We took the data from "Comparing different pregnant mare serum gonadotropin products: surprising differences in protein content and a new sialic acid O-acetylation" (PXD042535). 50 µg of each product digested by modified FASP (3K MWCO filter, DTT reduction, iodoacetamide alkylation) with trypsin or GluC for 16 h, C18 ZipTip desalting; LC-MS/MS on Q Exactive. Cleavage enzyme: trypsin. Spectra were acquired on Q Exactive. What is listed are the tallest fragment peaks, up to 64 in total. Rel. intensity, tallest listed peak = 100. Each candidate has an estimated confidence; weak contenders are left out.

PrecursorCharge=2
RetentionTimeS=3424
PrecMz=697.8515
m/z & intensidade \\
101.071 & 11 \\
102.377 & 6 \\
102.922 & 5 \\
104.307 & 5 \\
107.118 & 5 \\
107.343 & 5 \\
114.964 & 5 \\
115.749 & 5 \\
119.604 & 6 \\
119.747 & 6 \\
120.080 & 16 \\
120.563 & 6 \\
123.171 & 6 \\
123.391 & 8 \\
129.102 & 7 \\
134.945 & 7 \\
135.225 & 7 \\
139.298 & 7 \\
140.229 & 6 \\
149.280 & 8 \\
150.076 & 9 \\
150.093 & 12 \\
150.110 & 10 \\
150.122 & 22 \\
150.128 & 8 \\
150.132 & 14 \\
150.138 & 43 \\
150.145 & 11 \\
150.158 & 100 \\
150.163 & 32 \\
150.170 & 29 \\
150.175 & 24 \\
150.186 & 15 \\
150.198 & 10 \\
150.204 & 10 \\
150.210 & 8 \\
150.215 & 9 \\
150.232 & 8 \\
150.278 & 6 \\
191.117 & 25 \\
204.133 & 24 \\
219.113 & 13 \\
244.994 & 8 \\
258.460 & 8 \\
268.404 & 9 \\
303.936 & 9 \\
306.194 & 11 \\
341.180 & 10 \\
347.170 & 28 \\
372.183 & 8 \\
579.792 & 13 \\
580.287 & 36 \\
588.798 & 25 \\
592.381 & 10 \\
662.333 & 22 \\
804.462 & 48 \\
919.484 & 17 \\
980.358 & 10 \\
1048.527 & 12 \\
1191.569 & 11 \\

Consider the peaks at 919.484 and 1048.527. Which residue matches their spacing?
gap=129.043; residue=glutamate (E); residue mass=129.043

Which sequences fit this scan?
#1 AFQEDPDKFLGK, 99%

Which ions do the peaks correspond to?
204.133 [y2], 592.381 [y5], 804.462 [y7], 919.484 [y8], 1048.527 [y9], 588.798 [y10++], 662.333 [y11++], 219.113 [b2], 347.170 [b3], 1191.569 [b10], 129.102 [y1-H2O], 579.792 [y10-H2O++], 580.287 [y10-NH3++], 191.117 [a2], 341.180 [int PDK], 101.071 [imm. Q], 120.080 [imm. F]

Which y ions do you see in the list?
y2, y5, y7, y8, y9, y10 and y11.